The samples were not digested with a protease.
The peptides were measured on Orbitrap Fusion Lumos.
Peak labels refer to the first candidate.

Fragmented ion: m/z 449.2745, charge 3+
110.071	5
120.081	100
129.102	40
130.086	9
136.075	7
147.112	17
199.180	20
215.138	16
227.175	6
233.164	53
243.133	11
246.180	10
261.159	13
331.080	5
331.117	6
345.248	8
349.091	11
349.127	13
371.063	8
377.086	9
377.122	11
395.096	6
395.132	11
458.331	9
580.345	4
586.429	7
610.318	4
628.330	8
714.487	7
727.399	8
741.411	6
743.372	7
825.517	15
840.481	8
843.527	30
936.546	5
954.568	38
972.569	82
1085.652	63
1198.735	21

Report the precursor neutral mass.
Mass (neutral) 1344.802 Da, computed as (m/z − 1.00728) × 3.

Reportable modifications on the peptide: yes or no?
The answer is no.

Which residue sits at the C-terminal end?
Lysine, symbol K.

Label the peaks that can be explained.
147.112,y1
246.180,y2
345.248,y3
458.331,y4
586.429,y5
714.487,y6
843.527,y7
972.569,y8
1085.652,y9
1198.735,y10
261.159,b2
129.102,y1-H2O
130.086,y1-NH3
825.517,y7-H2O
233.164,a2
199.180,int. LI-CO
215.138,int. IE-CO
227.175,int. LI
243.133,int. IE
120.081,F immonium

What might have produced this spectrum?
FLIEEQKIVVK
Est. probability: 99%

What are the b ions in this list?
b2.

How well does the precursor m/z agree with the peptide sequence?
That is an error of 0.0 ppm, since the calculated m/z is 449.2745.